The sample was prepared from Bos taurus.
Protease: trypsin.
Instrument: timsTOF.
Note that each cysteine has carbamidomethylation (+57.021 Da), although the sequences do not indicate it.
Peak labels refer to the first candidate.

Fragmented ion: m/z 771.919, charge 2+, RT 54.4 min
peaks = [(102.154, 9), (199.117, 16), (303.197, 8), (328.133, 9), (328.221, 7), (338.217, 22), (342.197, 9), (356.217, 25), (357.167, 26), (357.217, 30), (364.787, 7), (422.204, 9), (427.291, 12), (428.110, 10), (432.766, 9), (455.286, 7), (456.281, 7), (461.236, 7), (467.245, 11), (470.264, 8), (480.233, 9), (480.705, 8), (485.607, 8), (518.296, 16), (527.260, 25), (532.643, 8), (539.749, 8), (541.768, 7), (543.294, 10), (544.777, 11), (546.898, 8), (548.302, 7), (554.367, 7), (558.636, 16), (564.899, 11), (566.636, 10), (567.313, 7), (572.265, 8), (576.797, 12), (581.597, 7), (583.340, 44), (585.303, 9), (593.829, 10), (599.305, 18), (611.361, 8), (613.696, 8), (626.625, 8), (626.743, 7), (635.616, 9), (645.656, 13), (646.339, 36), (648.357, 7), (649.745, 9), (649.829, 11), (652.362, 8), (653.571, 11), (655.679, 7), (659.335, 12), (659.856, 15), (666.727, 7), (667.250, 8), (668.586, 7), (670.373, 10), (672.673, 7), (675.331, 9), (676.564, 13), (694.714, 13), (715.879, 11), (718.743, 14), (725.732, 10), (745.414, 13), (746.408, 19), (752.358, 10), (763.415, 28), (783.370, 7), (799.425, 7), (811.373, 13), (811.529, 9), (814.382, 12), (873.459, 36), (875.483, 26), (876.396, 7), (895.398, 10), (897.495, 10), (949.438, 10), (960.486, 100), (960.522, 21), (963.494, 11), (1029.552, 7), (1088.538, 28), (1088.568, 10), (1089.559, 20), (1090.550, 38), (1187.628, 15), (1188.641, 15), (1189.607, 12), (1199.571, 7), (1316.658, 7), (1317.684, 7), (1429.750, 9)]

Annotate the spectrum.
646.339 is y5; 745.414 is y6; 873.459 is y7; 960.486 is y8; 1088.568 is y9; 544.777 is y9++; 1187.628 is y10; 1316.658 is y11; 1429.750 is y12; 356.217 is b3; 455.286 is b4; 583.340 is b5; 670.373 is b6; 897.495 is b8; 585.303 is y10-H2O++; 649.829 is y11-H2O++; 652.362 is b6-H2O; 328.221 is a3; 427.291 is a4; 763.415 is precursor-NH3++; 1188.641 is y10 isotope

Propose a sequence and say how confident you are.
LLEVQSQVEELQK
Probability correct: 99%
Also possible: n/a

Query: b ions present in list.
b3, b4, b5, b6 and b8.